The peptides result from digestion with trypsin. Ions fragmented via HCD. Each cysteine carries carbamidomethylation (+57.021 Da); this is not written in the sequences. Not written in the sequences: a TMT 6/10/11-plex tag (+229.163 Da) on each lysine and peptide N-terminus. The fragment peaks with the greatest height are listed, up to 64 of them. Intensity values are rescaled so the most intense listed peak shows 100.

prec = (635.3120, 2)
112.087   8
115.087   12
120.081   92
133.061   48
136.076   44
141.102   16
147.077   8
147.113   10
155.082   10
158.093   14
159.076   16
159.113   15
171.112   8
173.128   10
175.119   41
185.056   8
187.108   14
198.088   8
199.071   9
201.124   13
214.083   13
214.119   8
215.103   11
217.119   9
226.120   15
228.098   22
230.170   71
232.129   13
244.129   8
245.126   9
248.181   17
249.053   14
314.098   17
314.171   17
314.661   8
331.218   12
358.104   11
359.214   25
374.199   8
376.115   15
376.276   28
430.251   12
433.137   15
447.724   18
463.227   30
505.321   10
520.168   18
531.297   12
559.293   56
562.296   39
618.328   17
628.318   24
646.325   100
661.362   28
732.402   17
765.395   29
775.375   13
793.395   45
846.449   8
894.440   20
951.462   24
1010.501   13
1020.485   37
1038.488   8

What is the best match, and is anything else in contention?
EAESFTGSVN [very strong]

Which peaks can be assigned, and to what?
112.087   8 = ?
115.087   12 = ?
120.081   92 = immonium F
133.061   48 = y1
136.076   44 = ?
141.102   16 = ?
147.077   8 = ?
147.113   10 = ?
155.082   10 = ?
158.093   14 = ?
159.076   16 = int(TG)
159.113   15 = int(SV-CO)
171.112   8 = ?
173.128   10 = ?
175.119   41 = ?
185.056   8 = ?
187.108   14 = int(SV)
198.088   8 = ?
199.071   9 = ?
201.124   13 = ?
214.083   13 = ?
214.119   8 = y2-H2O
215.103   11 = y2-NH3
217.119   9 = ?
226.120   15 = int(GSV-H2O)
228.098   22 = ?
230.170   71 = intact tag
232.129   13 = y2
244.129   8 = int(GSV)
245.126   9 = ?
248.181   17 = ?
249.053   14 = ?
314.098   17 = ?
314.171   17 = ?
314.661   8 = ?
331.218   12 = a1
358.104   11 = ?
359.214   25 = b1
374.199   8 = ?
376.115   15 = ?
376.276   28 = ?
430.251   12 = b2
433.137   15 = ?
447.724   18 = ?
463.227   30 = ?
505.321   10 = ?
520.168   18 = ?
531.297   12 = a3
559.293   56 = b3
562.296   39 = ?
618.328   17 = a4
628.318   24 = b4-H2O
646.325   100 = b4
661.362   28 = ?
732.402   17 = ?
765.395   29 = a5
775.375   13 = ?
793.395   45 = b5
846.449   8 = ?
894.440   20 = b6
951.462   24 = b7
1010.501   13 = a8
1020.485   37 = b8-H2O
1038.488   8 = b8

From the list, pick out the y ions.
y1 and y2.